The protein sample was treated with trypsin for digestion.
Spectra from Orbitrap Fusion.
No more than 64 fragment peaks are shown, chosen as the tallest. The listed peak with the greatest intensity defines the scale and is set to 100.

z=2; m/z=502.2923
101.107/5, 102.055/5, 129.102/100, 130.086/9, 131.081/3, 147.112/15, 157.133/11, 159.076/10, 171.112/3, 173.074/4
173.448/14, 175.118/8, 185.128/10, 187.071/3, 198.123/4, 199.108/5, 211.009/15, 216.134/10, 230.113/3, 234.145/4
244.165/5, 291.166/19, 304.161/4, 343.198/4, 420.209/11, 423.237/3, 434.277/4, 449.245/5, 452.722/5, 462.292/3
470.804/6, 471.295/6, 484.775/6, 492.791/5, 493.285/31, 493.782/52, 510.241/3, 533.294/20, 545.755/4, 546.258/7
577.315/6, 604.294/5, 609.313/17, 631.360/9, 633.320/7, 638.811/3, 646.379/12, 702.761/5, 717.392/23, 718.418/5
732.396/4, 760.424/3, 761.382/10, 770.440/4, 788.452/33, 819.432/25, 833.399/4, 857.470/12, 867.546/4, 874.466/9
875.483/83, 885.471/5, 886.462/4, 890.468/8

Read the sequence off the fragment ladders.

A neutral mass of 1002.570 Da follows from the precursor at m/z 502.2923 with charge 2+.

y series, C-terminal residue first, counted from water plus a proton (19.018):
y1 147.112: +128.094 = K
y2 234.145: +87.033 = S
y3 291.166: +57.021 = G
y4 420.209: +129.043 = E
y5 533.294: +113.085 = L/I
y6 646.379: +113.085 = L/I
y8 788.452: +142.073 = perhaps A + A
y9 875.483: +87.031 = S
Subtract the last y ion from the whole peptide (MH+): 128.09 = K

For the b series, read from the N-terminus and start from a proton (1.007):
b2 216.134: +215.127 = a gap consistent with K + S
b ion 471.295: +255.161 = a gap consistent with R + V
b ion 770.440: +299.145 = a gap consistent with L/I + W
b ion 857.470: +87.030 = S
From the last b ion up to MH+ less water: 128.10 = K

So far the sequence reads KS<gap 142.073>LLEGSK, with masses in place of the unread parts. L is written for L/I.

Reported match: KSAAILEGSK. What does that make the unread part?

142.073: AA, 142.074 by calculation
Total: 1002.571 Da calculated, 1002.570 Da from the precursor.

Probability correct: 99%
What each peak is: 129.102 = y1-H2O, 875.483 = y9, 493.782 = p-NH3++, 788.452 = y8, 493.285 = p-H2O++, 533.294 = y5, 291.166 = y3, 147.112 = y1, 857.470 = b9, 646.379 = y6, 420.209 = y4, 157.133 = int(AI-CO), 185.128 = int(AI), 159.076 = int(SA), 216.134 = b2, 130.086 = y1-NH3, 471.295 = b5, 101.107 = a1, 102.055 = immonium E, 199.108 = b2-NH3, 770.440 = b8, 234.145 = y2, 343.198 = int(SAAI), 198.123 = b2-H2O, 187.071 = int(EG), 131.081 = int(SA-CO), 230.113 = int(SAA)